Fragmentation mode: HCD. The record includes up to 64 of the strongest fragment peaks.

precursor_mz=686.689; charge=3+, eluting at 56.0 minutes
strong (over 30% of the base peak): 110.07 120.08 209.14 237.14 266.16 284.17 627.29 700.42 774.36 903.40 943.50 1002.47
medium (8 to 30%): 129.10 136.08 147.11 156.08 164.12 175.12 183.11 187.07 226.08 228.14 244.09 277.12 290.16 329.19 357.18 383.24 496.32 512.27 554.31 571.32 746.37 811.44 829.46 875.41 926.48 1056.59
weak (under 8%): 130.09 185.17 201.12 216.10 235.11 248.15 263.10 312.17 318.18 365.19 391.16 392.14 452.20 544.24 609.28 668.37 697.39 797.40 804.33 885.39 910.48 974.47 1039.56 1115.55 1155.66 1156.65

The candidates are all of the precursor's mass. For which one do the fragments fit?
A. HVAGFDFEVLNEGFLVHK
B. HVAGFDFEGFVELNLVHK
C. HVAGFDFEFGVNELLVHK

Pick A, HVAGFDFEVLNEGFLVHK.

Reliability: secure
Peak labels: 110.07 (H immonium) | 120.08 (F immonium) | 129.10 (y1-H2O) | 130.09 (y1-NH3) | 147.11 (y1) | 187.07 (int(EG)) | 209.14 (a2) | 216.10 (int(NE-CO)) | 226.08 (int(NE-H2O)) | 228.14 (int(LN)) | 235.11 (int(FD-CO)) | 237.14 (b2) | 244.09 (int(NE)) | 263.10 (int(FD)) | 266.16 (y2-H2O) | 277.12 (int(FE)) | 284.17 (y2) | 290.16 (b3-H2O) | 318.18 (int(GFL)) | 357.18 (int(LNE)) | 365.19 (b4) | 383.24 (y3) | 392.14 (int(DFE)) | 452.20 (b8++) | 496.32 (y4) | 512.27 (b5) | 609.28 (b6-H2O) | 627.29 (b6) | 700.42 (y6) | 746.37 (a7) | 774.36 (b7) | 811.44 (y7-H2O) | 829.46 (y7) | 875.41 (a8) | 885.39 (b8-H2O) | 903.40 (b8) | 926.48 (y8-NH3) | 943.50 (y8) | 974.47 (a9) | 1002.47 (b9) | 1039.56 (y9-NH3) | 1056.59 (y9) | 1115.55 (b10) | 1155.66 (y10) | 1156.65 (y10 isotope)